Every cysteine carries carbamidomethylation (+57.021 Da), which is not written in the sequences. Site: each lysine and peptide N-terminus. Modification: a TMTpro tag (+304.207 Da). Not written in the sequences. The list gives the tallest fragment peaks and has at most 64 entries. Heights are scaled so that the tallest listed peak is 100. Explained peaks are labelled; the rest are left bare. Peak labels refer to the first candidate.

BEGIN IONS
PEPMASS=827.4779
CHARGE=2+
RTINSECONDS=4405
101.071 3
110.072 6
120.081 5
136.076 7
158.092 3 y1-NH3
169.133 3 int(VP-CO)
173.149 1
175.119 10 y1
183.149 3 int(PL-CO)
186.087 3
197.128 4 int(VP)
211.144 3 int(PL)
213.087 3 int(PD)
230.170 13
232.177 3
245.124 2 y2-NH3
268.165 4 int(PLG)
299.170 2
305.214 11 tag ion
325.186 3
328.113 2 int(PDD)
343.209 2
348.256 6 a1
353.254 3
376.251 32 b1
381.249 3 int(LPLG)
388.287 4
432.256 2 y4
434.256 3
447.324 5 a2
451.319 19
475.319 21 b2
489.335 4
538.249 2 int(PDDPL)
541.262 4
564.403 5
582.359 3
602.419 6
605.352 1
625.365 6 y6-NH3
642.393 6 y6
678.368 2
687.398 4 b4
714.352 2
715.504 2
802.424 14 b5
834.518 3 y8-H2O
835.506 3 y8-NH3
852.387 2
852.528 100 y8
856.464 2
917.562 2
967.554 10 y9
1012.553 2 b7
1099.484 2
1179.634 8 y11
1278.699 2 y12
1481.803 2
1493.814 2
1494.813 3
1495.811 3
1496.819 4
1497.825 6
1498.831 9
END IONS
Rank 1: AVPDDPLPLGLSR [99%]
Elemental formula: C68[13C]7H125N17[15N]2O22; Precursor error: -0.6 ppm; Share of listed intensity explained: 66%; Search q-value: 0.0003; Neutral mass: 1652.941 Da

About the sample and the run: The sample was taken from Arabidopsis thaliana. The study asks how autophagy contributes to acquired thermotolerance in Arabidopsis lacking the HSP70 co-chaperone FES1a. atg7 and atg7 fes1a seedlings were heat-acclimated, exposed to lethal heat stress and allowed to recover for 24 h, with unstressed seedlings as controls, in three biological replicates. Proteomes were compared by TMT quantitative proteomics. Sample conditions: material: seedlings; medium: MS solid medium. Cleaved with trypsin. Fragment spectra were generated by HCD and measured on Q Exactive HF.